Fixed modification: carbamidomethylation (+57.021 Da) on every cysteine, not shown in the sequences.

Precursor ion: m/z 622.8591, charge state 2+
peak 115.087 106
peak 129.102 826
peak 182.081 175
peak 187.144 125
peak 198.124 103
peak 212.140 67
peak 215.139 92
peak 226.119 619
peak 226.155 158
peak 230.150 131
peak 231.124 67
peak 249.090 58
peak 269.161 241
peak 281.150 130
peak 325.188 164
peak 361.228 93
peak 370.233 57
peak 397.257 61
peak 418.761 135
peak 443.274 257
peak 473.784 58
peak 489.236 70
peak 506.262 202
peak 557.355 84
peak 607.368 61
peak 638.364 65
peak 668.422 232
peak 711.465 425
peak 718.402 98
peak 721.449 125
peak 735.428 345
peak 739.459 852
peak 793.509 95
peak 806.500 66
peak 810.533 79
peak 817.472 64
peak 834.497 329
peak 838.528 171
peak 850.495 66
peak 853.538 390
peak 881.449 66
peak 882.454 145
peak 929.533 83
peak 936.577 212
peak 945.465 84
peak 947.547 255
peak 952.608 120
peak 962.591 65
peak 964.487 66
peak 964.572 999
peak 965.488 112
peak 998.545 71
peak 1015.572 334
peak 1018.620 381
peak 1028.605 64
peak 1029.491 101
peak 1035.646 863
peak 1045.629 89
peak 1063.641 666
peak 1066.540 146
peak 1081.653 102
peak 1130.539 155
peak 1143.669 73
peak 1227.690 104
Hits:
1) TKGRPKAPQVY | 0.99
Chemical formula: C56H93N17O15
Error: -0.0 ppm
Intensity explained: 61%
Backbone bonds with an ion: 8 of 10
Cleavage: one end was not made by the enzyme
Marked peaks: y1 at 182.08; internal PQ-CO at 198.12; b2-H2O at 212.14; internal PQ at 226.12; internal PK at 226.16; b2 at 230.15; b3-H2O at 269.16; y2 at 281.15; internal PQV at 325.19; b7-H2O^2 at 361.23; b7^2 at 370.23; b8^2 at 418.76; b4 at 443.27; b9-H2O^2 at 473.78; y4-NH3 at 489.24; y4 at 506.26; b6 at 668.42; a7 at 711.47; b7-H2O at 721.45; b7 at 739.46; a9 at 936.58; b9-NH3 at 947.55; b9 at 964.57; y9-NH3 at 998.55; y9 at 1015.57; a10 at 1035.65; b10-H2O at 1045.63; b10 at 1063.64; y10 at 1143.67

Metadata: The biological source of the sample is Caenorhabditis elegans. Protein cleavage by chymotrypsin.